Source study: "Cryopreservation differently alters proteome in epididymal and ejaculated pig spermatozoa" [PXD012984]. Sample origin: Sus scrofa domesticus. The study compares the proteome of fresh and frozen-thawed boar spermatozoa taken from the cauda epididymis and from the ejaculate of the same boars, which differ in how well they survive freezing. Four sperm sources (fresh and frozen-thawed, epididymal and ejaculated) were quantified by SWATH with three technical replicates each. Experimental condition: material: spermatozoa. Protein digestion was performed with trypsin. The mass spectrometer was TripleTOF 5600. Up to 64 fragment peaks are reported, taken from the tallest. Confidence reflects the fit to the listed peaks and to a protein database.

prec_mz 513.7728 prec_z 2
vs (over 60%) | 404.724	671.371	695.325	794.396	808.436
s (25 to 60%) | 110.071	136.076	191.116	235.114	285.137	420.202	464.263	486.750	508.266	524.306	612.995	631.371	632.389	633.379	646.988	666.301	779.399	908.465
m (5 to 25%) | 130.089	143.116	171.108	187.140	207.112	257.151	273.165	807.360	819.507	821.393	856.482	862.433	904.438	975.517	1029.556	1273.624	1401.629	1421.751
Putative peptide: AFHFYLTK
Assignment confidence: 0.99
Mods: none | Elemental formula: C52H71N11O11 | Intensity explained: 37% | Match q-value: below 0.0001 | From protein: NAD(P)(+)--arginine ADP-ribosyltransferase (ART3, A0A4X1SYL8) | Precursor neutral mass: 1025.531 Da
Annotated peaks:
* 404.724 = y6 2+
* 671.371 = y5
* 808.436 = y6
* 666.301 = b5
* 779.399 = b6
* 110.071 = H immonium
* 191.116 = a2
* 136.076 = Y immonium
* 524.306 = y4
* 862.433 = b7-H2O